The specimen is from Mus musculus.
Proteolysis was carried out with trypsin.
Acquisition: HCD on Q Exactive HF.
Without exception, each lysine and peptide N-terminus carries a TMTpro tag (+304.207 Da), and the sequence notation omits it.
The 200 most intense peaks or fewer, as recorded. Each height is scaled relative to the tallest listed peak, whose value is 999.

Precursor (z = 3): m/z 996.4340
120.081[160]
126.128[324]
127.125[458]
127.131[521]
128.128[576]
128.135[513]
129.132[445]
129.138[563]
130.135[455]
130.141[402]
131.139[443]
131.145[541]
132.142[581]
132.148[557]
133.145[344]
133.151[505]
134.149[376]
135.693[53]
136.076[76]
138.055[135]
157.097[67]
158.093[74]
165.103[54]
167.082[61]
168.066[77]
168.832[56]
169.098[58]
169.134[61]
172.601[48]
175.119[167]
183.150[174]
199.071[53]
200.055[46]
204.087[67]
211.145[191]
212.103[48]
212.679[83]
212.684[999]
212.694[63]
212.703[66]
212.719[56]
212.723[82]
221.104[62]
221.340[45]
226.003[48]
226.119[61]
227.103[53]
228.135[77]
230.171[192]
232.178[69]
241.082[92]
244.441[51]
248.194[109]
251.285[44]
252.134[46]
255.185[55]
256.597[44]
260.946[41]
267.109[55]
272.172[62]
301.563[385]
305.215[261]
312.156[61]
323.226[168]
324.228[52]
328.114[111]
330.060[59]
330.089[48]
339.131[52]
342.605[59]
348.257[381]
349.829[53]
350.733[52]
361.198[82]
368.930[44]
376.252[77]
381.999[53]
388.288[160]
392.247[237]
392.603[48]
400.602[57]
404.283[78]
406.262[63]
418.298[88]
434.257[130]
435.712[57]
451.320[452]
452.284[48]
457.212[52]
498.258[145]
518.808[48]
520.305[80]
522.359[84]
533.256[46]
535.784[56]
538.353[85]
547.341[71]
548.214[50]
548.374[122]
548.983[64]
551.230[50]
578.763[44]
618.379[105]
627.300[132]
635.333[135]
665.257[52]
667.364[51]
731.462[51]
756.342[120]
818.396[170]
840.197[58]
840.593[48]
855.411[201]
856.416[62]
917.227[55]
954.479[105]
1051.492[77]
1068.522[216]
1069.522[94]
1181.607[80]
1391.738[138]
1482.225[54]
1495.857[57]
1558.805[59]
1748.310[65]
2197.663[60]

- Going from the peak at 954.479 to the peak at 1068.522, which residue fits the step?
  Gap 114.043: asparagine (N), residue mass 114.043.

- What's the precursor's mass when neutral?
  First m/z − 1.00728, then × 3: 2986.280 Da.

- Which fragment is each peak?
  132.142  tag reporter
128.128  tag reporter
129.138  tag reporter
132.148  tag reporter
131.145  tag reporter
127.131  tag reporter
128.135  tag reporter
133.151  tag reporter
127.125  tag reporter
130.135  tag reporter
129.132  tag reporter
131.139  tag reporter
130.141  tag reporter
134.149  tag reporter
133.145  tag reporter
126.128  tag reporter
305.215  intact tag
392.247  b1
1068.522  y8
855.411  y6
175.119  y1
498.258  y3
1391.738  y11
635.333  b3
627.300  y4
756.342  y5
328.114  internal PDD
954.479  y7
1069.522  y8 isotope
361.198  y2
1181.607  y9
520.305  b2
1051.492  y8-NH3
158.093  y1-NH3
856.416  y6 isotope
324.228  internal PLL

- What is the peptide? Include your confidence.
  SQDS[+79.9663]NS[+79.9663]GPDDEPLLNVVEEHWR (confidence 0.99)

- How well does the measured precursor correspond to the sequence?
  The computed m/z is 996.4309; the error is therefore +3.1 ppm.

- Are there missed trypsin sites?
  Missed cleavages: none.

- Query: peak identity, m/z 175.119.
  mz=175.119; ion=y1; description=the last residue (R), charge 1+